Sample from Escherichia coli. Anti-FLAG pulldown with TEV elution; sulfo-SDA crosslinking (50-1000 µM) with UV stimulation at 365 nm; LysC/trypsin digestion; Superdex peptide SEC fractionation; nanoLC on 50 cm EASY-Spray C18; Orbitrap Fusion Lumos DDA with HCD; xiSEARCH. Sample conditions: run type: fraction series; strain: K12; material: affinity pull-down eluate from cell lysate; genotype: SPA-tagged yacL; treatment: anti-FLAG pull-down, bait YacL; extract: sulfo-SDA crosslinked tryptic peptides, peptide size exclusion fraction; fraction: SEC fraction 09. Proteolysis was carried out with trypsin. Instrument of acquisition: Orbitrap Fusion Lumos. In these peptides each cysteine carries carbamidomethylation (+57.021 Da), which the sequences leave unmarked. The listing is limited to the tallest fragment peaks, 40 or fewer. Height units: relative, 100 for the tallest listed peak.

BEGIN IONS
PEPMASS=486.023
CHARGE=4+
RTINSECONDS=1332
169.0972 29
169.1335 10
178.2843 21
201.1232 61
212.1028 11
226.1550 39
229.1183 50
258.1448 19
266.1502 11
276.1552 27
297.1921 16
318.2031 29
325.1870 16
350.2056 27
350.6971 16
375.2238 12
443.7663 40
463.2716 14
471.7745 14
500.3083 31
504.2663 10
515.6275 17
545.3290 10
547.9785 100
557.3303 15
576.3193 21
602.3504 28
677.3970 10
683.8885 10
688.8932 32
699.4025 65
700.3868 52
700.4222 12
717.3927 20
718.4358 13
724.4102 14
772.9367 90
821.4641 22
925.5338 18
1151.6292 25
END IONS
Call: VEAPPAPKPEPKPVVEEK, probability 0.98
Modified residues: none
Molecular formula: C89H145N21O27
Calculated monoisotopic mass: 1940.0619 Da
Bonds covered: 10 of 17
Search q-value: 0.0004
Taxon: Escherichia coli
Fragment assignments: [(547.9785, "y15^3"), (772.9367, "y14^2"), (201.1232, "a2"), (700.3868, "y6"), (229.1183, "b2"), (226.1550, "int(PK)"), (688.8932, "y12^2"), (169.0972, "int(AP)"), (276.1552, "y2"), (1151.6292, "y10"), (821.4641, "y15^2"), (576.3193, "y10^2"), (258.1448, "y2-18"), (925.5338, "y8"), (515.6275, "y14^3"), (350.6971, "y6^2"), (297.1921, "int(APK)"), (724.4102, "y13^2"), (463.2716, "y8^2"), (266.1502, "int(APP)"), (504.2663, "y4"), (677.3970, "int(PKPEPK)")]